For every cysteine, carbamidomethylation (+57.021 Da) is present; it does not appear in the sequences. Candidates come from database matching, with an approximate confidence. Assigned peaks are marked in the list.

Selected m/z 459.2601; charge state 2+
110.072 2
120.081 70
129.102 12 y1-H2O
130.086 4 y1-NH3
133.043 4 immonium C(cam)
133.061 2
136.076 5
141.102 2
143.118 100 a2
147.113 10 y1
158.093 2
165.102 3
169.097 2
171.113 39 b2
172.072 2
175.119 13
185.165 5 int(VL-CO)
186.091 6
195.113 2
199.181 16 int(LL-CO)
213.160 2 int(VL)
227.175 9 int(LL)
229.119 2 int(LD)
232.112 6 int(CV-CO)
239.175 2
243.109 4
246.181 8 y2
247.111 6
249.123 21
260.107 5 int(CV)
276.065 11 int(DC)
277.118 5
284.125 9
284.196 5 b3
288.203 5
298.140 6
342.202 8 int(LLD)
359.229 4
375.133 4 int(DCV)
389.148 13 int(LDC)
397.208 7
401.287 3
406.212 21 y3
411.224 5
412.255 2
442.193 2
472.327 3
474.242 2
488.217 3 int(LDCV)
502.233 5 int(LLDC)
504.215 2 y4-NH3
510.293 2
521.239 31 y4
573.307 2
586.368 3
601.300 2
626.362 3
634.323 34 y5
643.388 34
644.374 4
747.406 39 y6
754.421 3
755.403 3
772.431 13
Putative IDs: {"AVLLDCVK": "99%"}
Modified residues: only the fixed ones; Formula: C40H72N10O12S

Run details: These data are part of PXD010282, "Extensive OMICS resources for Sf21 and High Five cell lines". Organisms in this study: Spodoptera frugiperda and Trichoplusia ni. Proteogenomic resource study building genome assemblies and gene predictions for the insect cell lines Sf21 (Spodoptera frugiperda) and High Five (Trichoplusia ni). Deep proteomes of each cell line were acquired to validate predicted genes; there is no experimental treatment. Conditions of this sample: strain: Sf21; material: cells; extract: tryptic peptides, high pH reversed-phase prefractionated; method: MaxQuant Andromeda peak list, HCD FTMS. Digestion: trypsin. Peaks come from MaxQuant's processed lists, in which most multiply charged fragments are given as 1+.